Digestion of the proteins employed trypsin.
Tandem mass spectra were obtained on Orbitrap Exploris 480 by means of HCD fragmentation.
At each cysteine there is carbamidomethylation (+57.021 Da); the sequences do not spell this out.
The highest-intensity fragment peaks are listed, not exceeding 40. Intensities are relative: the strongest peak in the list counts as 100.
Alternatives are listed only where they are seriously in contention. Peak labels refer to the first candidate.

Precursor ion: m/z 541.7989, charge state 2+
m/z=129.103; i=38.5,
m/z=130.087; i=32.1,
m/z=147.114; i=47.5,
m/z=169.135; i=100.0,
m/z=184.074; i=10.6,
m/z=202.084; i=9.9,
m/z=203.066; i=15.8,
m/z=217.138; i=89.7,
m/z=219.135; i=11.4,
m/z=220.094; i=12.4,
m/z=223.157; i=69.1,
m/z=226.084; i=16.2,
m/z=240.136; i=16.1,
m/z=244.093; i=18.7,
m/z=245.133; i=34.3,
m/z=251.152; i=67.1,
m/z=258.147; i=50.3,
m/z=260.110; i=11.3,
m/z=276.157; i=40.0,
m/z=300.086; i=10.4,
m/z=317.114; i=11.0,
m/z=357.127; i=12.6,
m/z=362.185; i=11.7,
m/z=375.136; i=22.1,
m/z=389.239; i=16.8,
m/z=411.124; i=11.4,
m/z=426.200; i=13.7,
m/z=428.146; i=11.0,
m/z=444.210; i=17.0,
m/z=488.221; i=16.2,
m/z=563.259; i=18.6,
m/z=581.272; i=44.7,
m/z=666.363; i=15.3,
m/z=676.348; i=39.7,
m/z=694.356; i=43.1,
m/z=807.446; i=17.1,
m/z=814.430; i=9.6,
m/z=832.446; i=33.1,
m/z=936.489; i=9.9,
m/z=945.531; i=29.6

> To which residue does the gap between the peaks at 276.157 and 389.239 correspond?
The gap is 113.082, which matches leucine or isoleucine (L/I), residue mass 113.084.

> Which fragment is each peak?
147.114 → y1
276.157 → y2
389.239 → y3
832.446 → y7
945.531 → y8
251.152 → b2
581.272 → b5
694.356 → b6
807.446 → b7
936.489 → b8
129.103 → y1-H2O
130.087 → y1-NH3
258.147 → y2-H2O
814.430 → y7-H2O
362.185 → b3-H2O
563.259 → b5-H2O
676.348 → b6-H2O
223.157 → a2
666.363 → a6
184.074 → int(NS-H2O)
202.084 → int(NS)
226.084 → int(EN-H2O)
244.093 → int(EN)
444.210 → int(LENS)

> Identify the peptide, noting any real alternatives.
- HLENSLIEK (confidence 99%)

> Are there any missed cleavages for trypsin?
No, none.